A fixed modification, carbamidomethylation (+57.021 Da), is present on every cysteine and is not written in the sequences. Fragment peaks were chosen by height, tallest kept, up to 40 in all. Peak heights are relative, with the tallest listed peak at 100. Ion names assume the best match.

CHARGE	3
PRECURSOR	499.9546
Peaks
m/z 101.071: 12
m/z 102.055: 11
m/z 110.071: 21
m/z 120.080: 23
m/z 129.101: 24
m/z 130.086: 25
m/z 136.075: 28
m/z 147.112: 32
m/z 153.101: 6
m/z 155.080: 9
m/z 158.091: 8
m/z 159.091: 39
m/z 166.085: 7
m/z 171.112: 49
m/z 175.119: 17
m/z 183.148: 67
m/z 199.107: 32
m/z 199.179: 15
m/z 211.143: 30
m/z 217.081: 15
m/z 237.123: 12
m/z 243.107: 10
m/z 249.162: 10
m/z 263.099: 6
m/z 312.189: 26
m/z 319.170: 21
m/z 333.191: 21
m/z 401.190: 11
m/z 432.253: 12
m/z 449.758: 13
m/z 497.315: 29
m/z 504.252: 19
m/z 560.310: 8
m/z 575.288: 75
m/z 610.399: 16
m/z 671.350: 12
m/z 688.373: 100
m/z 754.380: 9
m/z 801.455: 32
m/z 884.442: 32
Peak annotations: 175.119 [y1], 319.170 [y3], 432.253 [y4], 560.310 [y5], 688.373 [y6], 497.315 [b4], 249.162 [b4^2], 610.399 [b5], 158.091 [y1-NH3], 671.350 [y6-NH3], 101.071 [Q immonium], 102.055 [E immonium]
Likeliest peptide: RLVQLAEQQLSGR (near certain)
Mods: none
Chemical formula: C63H112N22O20
Calculated monoisotopic mass: 1496.8423 Da
Precursor mass error: -0.2 ppm
Share of listed intensity explained: 27%
Bond coverage: 7 of 12
Observed mass: 1496.842 Da
Order not fixed by the main ion series: R1-Q4, A6-E7, S11-G12

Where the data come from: Digestion was done with trypsin. Spectra from Q Exactive. The peak lists were processed by MaxQuant, which moves fragments of known charge to their 1+ m/z.